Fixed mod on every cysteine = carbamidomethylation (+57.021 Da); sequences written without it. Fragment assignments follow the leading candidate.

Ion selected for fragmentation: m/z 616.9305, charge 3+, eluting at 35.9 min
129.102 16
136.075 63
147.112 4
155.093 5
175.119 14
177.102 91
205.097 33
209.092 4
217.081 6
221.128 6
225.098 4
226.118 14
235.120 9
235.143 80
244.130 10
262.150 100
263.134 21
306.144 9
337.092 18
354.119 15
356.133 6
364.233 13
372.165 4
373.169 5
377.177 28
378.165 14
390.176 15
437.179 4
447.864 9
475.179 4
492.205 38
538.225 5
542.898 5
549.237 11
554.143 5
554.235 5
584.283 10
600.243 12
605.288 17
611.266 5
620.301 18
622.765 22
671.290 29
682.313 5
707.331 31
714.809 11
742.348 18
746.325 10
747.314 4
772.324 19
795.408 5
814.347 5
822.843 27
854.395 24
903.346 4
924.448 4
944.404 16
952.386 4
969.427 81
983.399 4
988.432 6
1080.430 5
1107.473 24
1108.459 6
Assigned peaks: 175.119 y1 +R, 262.150 y2 +S, 377.177 y3 +D, 492.205 y4 +N[+0.9840], 605.288 y5 +L, 742.348 y6 +H, 944.404 y8 +SD, 1107.473 y9 +Y, 554.235 y9^2+, 622.765 y10^2+ +H, 671.290 y11^2+ +P, 714.809 y12^2+ +S, 772.324 y13^2+ +D, 822.843 y14^2+ +T, 205.097 b2 +GF, 306.144 b3 +T, 475.179 y4-NH3, 177.102 a2, 217.081 int. TD, 235.120 int. PH, 437.179 int. DSPH, 600.243 int. PHYSD, 136.075 imm(Y)
Hits:
#1 GFTDSPHYSDHLN[+0.9840]DSR | 0.99
Calculated monoisotopic mass: 1847.7711 Da
Precursor error: -0.8 ppm
Intensity explained: 54%
Bond coverage: 13 of 15
From protein: Transcription factor 12 (TCF12, Q99081)

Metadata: The sample was prepared from Homo sapiens. Recorded for this sample: strain: K562; treatment: none (nuclear proteome); extract: nuclear extract, FASP digest; method: label-free, SAX fractionation; fraction: SAX pH 5. Digestion of the proteins employed trypsin. MS2 fragmentation method: HCD.